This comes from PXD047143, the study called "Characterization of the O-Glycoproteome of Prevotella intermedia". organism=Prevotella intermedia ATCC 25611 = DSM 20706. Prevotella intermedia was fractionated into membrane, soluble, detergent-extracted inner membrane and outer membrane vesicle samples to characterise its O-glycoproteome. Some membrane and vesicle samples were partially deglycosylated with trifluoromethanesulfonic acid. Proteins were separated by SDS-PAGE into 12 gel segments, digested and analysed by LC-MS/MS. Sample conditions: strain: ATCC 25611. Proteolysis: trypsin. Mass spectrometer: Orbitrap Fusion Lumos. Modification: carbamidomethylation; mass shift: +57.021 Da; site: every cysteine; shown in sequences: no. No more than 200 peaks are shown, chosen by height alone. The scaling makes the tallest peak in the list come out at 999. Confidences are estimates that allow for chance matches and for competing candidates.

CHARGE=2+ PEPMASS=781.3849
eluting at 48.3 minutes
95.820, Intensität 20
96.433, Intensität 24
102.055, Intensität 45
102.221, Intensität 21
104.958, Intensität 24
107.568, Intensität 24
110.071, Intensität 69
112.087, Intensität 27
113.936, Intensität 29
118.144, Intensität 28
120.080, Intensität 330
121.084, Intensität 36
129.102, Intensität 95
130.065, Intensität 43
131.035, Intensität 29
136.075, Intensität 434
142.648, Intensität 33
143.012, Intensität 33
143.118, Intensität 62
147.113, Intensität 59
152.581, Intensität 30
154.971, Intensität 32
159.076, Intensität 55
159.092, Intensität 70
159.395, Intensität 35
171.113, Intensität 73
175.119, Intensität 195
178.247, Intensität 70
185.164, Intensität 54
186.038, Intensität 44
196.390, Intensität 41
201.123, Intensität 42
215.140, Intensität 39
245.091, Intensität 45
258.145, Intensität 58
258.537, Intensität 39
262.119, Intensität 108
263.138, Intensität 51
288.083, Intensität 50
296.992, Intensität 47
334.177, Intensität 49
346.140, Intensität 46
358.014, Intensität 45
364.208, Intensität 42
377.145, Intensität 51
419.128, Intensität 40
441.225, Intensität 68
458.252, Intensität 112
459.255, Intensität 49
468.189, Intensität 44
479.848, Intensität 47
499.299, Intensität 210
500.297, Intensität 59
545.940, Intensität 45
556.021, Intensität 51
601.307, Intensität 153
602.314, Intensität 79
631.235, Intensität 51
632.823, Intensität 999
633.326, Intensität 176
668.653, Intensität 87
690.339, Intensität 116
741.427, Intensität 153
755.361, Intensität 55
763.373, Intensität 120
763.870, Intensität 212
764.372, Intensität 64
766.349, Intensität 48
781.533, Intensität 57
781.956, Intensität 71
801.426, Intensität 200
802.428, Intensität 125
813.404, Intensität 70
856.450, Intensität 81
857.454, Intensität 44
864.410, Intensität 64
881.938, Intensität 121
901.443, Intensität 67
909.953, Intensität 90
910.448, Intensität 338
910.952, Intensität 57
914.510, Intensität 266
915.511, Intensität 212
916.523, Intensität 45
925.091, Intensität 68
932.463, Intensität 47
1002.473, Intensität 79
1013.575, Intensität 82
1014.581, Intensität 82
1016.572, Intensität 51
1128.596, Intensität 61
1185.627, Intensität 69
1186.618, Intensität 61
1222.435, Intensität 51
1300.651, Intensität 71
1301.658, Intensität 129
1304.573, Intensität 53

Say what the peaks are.
y1 at 175.119, y3 at 458.252, y4 at 601.307, y6 at 801.426, y7 at 914.510, y8 at 1013.575, y9 at 1128.596, y10 at 1185.627, y11 at 1300.651, b2 at 262.119, b3 at 377.145, y3-NH3 at 441.225, b2-NH3 at 245.091, b6-NH3 at 631.235, int(DGD) at 288.083, immonium R-NH3 at 112.087, immonium F at 120.080, immonium W at 159.092, immonium F isotope at 121.084, y3 isotope at 459.255, y4 isotope at 602.314, y6 isotope at 802.428, y7 isotope at 915.511, y8 isotope at 1014.581

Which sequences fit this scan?
FNDGDVITVE[Methyl]PWR
Reliability: strong, 90%

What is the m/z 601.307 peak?
Identity of m/z 601.307: y4 - the last 4 residues (EPWR), charge 1+.